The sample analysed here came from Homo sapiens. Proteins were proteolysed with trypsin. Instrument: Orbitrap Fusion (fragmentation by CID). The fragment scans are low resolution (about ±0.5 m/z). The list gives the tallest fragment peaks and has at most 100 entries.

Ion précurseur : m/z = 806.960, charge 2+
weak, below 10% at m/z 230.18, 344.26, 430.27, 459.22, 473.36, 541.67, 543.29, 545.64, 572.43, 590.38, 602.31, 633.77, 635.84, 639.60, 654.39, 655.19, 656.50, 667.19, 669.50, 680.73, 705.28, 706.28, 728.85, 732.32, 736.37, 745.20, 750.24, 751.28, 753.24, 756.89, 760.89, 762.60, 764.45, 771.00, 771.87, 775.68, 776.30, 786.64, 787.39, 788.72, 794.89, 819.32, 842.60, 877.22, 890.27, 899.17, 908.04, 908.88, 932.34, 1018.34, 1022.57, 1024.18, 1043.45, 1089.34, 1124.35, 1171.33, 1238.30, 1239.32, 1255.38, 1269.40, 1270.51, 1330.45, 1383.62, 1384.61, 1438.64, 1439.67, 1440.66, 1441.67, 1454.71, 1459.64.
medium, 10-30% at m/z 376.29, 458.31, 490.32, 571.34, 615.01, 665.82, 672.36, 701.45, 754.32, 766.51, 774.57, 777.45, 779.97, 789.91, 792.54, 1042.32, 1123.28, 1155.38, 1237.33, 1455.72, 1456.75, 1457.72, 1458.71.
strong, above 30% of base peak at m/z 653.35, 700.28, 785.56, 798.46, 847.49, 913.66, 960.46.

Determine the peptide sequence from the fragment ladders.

The precursor at m/z 806.960, charge 2+, has a neutral mass of 1611.905 Da.

In the y series, reading runs from the C-terminus and begins at water plus a proton (19.018):
y1 376.29: +357.27 = K(+229.16)
y2 490.32: +114.03 = N
y3 653.35: +163.03 = Y
y4 766.51: +113.16 = L/I
y5 913.66: +147.15 = F
The gap from the last y ion to the whole peptide (MH+) is 699.25, which corresponds to maybe K(+229.16) + L/I, after taking off the terminal +229.16; order not shown

The b-ion series, read from the N-terminus, with a start of 1.007 (one proton):
b1 344.26: +343.25 = N with the terminal +229.16
b2 458.31: +114.05 = N
b3 571.34: +113.03 = L/I
b4 700.28: +128.94 = E
b5 847.49: +147.21 = F
b6 960.46: +112.97 = L/I
The gap from the last b ion to the whole peptide (MH+, less water) is 634.44, which corresponds to a gap (residues unknown)

Match: [TMT6plex]-NNLEFIYNK[TMT6plex], calculated mass 1611.903 Da. The masses do not tell L from I, so that choice is not read from the ladders.

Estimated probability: 99%
Marked peaks:
376.29  y1
490.32  y2
653.35  y3
766.51  y4
913.66  y5
344.26  b1
458.31  b2
571.34  b3
700.28  b4
847.49  b5
960.46  b6
473.36  y2-NH3
430.27  a2
543.29  a3
672.36  a4
459.22  b2 M+1
572.43  b3 M+1
654.39  y3 M+1
701.45  b4 M+1